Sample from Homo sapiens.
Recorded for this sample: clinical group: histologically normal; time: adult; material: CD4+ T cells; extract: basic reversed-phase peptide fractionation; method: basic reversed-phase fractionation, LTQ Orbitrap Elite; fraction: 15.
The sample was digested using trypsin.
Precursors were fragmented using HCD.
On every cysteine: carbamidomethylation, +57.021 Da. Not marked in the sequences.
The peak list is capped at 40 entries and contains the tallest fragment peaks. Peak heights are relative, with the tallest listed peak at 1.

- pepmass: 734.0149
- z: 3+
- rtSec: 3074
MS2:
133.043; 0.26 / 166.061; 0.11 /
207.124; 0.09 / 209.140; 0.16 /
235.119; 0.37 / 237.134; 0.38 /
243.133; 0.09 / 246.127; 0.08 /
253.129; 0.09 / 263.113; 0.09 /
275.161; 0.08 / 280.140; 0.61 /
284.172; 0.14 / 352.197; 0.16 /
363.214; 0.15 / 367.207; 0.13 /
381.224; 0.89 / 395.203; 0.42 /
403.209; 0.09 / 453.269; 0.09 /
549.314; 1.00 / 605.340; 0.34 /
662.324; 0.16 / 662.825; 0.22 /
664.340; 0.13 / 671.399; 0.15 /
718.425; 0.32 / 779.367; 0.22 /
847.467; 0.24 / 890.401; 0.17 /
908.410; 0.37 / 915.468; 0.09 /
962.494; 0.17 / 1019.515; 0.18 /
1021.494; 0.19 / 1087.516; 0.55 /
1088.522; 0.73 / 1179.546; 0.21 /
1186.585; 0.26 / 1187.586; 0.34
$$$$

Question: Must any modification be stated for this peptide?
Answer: Yes. To report: carbamylation on the N-terminus.

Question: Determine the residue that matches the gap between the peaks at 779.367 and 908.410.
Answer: The observed gap, 129.043, agrees with the residue mass of glutamate (E), 129.043.

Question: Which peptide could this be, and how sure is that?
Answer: [Carbamyl]-TLHPLLEDGCIEDDPAPHK (0.99)

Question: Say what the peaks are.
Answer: [(284.17, "y2"), (381.22, "y3"), (549.31, "y5"), (275.16, "y5++"), (664.34, "y6"), (779.37, "y7"), (908.41, "y8"), (1021.49, "y9"), (395.20, "b3"), (605.34, "b5"), (718.43, "b6"), (847.47, "b7"), (962.49, "b8"), (1019.52, "b9"), (1179.55, "b10"), (363.21, "y3-H2O"), (890.40, "y8-H2O"), (367.21, "a3"), (207.12, "internal HP-CO"), (235.12, "internal HP"), (243.13, "internal LE"), (403.21, "internal PAPH"), (453.27, "internal PLLE"), (133.04, "imm. C(cam)")]

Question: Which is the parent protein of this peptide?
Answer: E3 ubiquitin-protein ligase RNF213 (RNF213, Q63HN8), residues 2859 to 2877.

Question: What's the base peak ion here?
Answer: You are looking at y5 at m/z 549.314, which corresponds to the last 5 residues (PAPHK), charge 1+.

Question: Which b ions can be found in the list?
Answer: b3, b5, b6, b7, b8, b9 and b10.

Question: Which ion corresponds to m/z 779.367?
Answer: At m/z 779.367: y7, corresponding to the last 7 residues (DDPAPHK), charge 1+.